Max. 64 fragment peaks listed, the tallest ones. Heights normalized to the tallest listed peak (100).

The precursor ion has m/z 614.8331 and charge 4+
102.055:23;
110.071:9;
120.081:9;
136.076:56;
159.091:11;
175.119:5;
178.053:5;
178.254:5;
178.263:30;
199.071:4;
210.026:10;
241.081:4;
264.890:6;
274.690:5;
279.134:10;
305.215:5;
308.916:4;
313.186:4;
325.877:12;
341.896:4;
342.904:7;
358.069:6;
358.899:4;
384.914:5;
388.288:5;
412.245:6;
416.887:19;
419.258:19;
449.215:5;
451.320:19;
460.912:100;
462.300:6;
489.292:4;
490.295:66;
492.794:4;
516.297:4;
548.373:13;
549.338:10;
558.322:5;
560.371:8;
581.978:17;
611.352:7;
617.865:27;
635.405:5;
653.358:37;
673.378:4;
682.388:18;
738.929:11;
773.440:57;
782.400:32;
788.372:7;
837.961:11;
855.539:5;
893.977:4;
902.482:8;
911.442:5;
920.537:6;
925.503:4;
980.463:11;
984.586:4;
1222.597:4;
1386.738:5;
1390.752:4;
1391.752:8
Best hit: [+304.2071]-NAYEES[-18.0106]LEHLETFK[+304.2071]R
How sure: 90%
Close rivals: none
Modified residues: a TMTpro tag on the N-terminus, dehydration on S6 and a TMTpro tag on K14
Chemical formula: C98[13C]14H172N24[15N]4O33
Precursor error: +1.6 ppm
Share of listed intensity explained: 55%
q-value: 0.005
Neutral mass: 2455.303 Da
Residues the ladder does not order: T12-K14
Fragment annotation: b2 at 490.295; y10²⁺ at 773.440; imm(Y) at 136.076; b3 at 653.358; b4 at 782.400; y7²⁺ at 617.865; imm(E) at 102.055; b1 at 419.258; y8²⁺ at 682.388; b6 at 980.463; y11²⁺ at 837.961; y9²⁺ at 738.929; y6²⁺ at 549.338; imm(H) at 110.071; imm(F) at 120.081; y12²⁺ at 902.482; a2 at 462.300; y7³⁺ at 412.245; y1 at 175.119; intact tag at 305.215; internal S[-18.0106]LEH at 449.215; y4 at 855.539; b5 at 911.442; y5 at 984.586; b8 at 1222.597; y12-NH3²⁺ at 893.977; internal ES[-18.0106] at 199.071; y5²⁺ at 492.794; y8-H2O²⁺ at 673.378

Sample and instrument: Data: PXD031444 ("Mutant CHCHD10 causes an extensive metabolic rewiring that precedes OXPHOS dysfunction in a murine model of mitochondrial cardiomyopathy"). The sample is from Mus musculus. The sample: material: heart. Digestion: trypsin. Fragment spectra were generated by HCD and measured on Orbitrap Fusion Lumos.